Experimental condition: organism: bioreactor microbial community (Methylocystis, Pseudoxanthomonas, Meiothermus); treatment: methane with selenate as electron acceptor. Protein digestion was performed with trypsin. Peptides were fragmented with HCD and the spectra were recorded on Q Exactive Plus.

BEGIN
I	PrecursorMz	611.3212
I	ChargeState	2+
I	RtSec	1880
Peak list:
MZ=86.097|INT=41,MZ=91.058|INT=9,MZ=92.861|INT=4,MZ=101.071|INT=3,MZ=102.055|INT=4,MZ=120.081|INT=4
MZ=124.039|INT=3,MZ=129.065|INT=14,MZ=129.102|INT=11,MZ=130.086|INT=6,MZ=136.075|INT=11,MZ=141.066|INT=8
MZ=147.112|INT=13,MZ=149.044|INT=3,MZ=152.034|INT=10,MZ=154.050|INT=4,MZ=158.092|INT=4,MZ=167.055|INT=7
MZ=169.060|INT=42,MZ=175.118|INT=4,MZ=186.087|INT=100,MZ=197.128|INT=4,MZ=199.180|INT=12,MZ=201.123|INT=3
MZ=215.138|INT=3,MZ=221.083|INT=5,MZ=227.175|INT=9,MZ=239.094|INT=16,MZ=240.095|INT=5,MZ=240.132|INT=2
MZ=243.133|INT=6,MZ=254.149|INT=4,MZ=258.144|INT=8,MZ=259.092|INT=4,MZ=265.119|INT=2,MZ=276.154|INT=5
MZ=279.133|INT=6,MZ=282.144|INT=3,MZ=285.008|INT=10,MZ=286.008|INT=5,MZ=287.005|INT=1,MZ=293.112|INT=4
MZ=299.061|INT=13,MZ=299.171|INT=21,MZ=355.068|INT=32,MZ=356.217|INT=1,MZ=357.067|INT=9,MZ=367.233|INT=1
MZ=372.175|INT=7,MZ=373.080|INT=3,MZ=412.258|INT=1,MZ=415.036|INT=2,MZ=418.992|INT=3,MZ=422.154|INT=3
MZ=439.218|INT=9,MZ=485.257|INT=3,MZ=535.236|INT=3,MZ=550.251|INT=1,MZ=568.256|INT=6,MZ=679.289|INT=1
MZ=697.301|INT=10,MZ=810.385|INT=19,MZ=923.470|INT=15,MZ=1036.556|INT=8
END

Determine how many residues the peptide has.
10 residues in total.

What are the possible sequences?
{"GQLILEEYEK": "secure, 99%"}

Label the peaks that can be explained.
mz,ion
86.097,imm. L/I
101.071,imm. Q
102.055,imm. E
129.102,y1-H2O+
130.086,y1-NH3+
136.075,imm. Y
147.112,y1+
158.092,a2+
169.060,b2-NH3+
186.087,b2+
199.180,int LI-CO
215.138,int LE-CO
227.175,int LI
243.133,int LE
258.144,y2-H2O+
259.092,int EE
265.119,int EY-CO
276.154,y2+
282.144,b3-NH3+
293.112,int EY
299.171,b3+
356.217,int ILE
372.175,int LEE
412.258,b4+
422.154,int EEY
439.218,y3+
485.257,int ILEE
535.236,int LEEY
550.251,y4-H2O+
568.256,y4+
679.289,y5-H2O+
697.301,y5+
810.385,y6+
923.470,y7+
1036.556,y8+

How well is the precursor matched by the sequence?
The mass error is -0.8 ppm, as the calculated m/z is 611.3217.

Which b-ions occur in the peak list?
b2, b3 and b4.

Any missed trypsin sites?
No site was missed.